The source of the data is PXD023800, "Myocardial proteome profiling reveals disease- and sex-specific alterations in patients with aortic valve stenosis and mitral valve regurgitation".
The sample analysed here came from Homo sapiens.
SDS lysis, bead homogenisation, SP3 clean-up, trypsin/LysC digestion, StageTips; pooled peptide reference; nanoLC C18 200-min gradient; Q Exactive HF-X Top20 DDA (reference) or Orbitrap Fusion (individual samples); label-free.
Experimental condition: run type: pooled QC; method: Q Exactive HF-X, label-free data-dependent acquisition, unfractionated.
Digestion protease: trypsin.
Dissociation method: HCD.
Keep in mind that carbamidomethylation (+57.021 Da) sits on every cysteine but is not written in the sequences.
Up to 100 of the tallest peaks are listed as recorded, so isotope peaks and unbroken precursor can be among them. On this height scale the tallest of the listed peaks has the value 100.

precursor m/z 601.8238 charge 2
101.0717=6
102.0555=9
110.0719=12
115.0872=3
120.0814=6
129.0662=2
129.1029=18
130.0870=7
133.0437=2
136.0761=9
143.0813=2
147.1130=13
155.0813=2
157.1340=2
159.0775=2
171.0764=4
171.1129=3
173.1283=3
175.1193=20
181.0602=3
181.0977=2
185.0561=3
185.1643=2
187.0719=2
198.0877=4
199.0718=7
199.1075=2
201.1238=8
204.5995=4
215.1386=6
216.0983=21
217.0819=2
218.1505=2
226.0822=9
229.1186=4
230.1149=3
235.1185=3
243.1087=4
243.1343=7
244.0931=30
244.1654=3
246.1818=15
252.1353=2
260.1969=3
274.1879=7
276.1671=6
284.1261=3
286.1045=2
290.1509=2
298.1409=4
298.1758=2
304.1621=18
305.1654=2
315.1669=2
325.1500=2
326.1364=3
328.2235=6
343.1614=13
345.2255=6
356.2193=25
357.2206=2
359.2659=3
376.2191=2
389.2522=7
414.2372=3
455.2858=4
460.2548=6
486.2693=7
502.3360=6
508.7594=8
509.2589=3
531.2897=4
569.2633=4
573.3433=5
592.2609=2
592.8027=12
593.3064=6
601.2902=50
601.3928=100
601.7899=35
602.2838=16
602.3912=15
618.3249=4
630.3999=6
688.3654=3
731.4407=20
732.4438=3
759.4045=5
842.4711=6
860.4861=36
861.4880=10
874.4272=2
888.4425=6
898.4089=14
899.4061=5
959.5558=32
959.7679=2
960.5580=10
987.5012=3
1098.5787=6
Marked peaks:
- 175.1193: y1+ +R
- 276.1671: y2+ +T
- 389.2522: y3+ +L
- 502.3360: y4+ +I
- 630.3999: y5+ +Q
- 731.4407: y6+ +T
- 860.4861: y7+ +E
- 959.5558: y8+ +V
- 244.0931: b2+ +NE
- 343.1614: b3+ +V
- 842.4711: y7-H2O+
- 226.0822: b2-H2O+
- 325.1500: b3-H2O+
- 326.1364: b3-NH3+
- 216.0983: a2+
- 315.1669: a3+
- 328.2235: ILT internal
- 101.0717: immonium Q
- 102.0555: immonium E
- 732.4438: y6+ iso1
- 861.4880: y7+ iso1
- 960.5580: y8+ iso1
Likeliest peptide: NEVETQILTR
Posterior probability: 99%
Molecular formula: C50H87N15O19
Calculated monoisotopic mass: 1201.6303 Da
Precursor mass error: +2.3 ppm
Matched intensity: 31%
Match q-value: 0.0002
Protein: Alpha-actinin-2 (ACTN2, P35609)
Observed mass: 1201.633 Da
Specificity: one end was not made by the enzyme